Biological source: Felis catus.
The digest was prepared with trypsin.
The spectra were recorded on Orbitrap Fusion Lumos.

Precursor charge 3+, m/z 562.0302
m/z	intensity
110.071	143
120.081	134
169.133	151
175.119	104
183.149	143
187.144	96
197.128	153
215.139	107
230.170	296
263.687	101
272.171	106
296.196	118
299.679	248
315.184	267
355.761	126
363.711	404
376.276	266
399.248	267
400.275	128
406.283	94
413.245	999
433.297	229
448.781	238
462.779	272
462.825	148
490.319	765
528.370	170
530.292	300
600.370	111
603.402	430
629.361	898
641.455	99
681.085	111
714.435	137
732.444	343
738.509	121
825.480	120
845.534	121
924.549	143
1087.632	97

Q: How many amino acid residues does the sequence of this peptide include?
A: Its length is 12 residues.

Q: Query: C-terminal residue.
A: Lysine, K.

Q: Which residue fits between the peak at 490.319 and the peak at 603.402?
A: With a residue mass of 113.084, leucine or isoleucine (L/I) matches the gap of 113.083.

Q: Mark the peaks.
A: 230.170 tag ion, 376.276 y1, 433.297 y2, 490.319 y3, 528.370 b3, 603.402 y4, 714.435 y5-18, 732.444 y5, 738.509 b5, 845.534 y6

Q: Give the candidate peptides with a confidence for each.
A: GIK[+229.1629]PITLELGGK[+229.1629]
Certainty: very strong